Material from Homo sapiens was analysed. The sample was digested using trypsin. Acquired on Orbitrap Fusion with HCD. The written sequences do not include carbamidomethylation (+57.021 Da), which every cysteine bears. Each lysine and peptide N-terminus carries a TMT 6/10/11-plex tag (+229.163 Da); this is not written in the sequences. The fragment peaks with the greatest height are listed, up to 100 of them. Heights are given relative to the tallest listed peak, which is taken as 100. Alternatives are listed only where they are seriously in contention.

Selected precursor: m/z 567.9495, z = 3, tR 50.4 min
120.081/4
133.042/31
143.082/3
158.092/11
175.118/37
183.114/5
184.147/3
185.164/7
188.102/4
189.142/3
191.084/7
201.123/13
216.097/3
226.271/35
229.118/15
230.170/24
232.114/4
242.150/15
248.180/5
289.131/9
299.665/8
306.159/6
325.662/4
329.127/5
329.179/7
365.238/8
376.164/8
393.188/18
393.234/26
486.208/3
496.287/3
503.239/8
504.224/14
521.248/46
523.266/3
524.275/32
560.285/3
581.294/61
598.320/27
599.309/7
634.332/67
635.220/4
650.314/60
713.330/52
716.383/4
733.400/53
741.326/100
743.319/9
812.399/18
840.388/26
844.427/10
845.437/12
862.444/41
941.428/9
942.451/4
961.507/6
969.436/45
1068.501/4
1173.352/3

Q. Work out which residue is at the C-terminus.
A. R (arginine).

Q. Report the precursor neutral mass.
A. It comes to 1700.827 Da, via (m/z − 1.00728) × 3.

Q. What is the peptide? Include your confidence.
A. YMGCVEVLQSMR
P(correct): 0.99

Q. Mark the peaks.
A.
| m/z | ion |
|---|---|
| 175.118 | y1 |
| 306.159 | y2 |
| 393.188 | y3 |
| 521.248 | y4 |
| 634.332 | y5 |
| 733.400 | y6 |
| 862.444 | y7 |
| 961.507 | y8 |
| 393.234 | b1 |
| 524.275 | b2 |
| 581.294 | b3 |
| 741.326 | b4 |
| 840.388 | b5 |
| 969.436 | b6 |
| 1068.501 | b7 |
| 158.092 | y1-17 |
| 289.131 | y2-17 |
| 376.164 | y3-17 |
| 503.239 | y4-18 |
| 504.224 | y4-17 |
| 844.427 | y7-18 |
| 365.238 | a1 |
| 713.330 | a4 |
| 812.399 | a5 |
| 188.102 | int. QS-28 |
| 201.123 | int. VE-28 |
| 216.097 | int. QS |
| 229.118 | int. VE |
| 242.150 | int. LQ |
| 329.179 | int. LQS |
| 133.042 | Imm-C(cam) |
| 230.170 | whole tag |

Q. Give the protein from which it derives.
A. SHC-transforming protein 1 (SHC1, P29353), residues 166 to 177; it is shared, with other genes numbering 1.